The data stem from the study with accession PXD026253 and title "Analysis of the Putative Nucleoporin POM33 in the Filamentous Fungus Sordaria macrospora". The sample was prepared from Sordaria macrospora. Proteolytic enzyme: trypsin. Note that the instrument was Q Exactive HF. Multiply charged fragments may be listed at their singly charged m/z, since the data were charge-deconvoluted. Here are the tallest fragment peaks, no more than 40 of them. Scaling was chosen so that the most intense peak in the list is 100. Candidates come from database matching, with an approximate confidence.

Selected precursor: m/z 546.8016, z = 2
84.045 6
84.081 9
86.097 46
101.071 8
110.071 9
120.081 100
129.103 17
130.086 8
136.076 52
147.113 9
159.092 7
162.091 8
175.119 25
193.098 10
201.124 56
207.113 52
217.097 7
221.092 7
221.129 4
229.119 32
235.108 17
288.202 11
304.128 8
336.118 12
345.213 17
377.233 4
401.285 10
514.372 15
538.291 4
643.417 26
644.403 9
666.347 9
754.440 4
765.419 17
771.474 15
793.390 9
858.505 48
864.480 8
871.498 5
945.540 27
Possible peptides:
* DLVVQYEVK, 99%
Modified residues: none
Formula: C50H81N11O16
Calculated mass: 1091.5863 Da
Cleavages seen: 5 of 8
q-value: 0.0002
Protein match: Calcium-binding protein cnx1 (SMACR_04852, A0A8S8ZU24)
Species: Sordaria macrospora
Order not shown by the fragments: D1-L2, Y6-V8
What each peak is:
y1	147.113
y4	538.291
y5	666.347
y6	765.419
y7	864.480
b2	229.119
y1-H2O	129.103
y1-NH3	130.086
a2	201.124
immonium E-H2O	84.045
immonium K-NH3	84.081
immonium L/I	86.097
immonium Q	101.071
immonium Y	136.076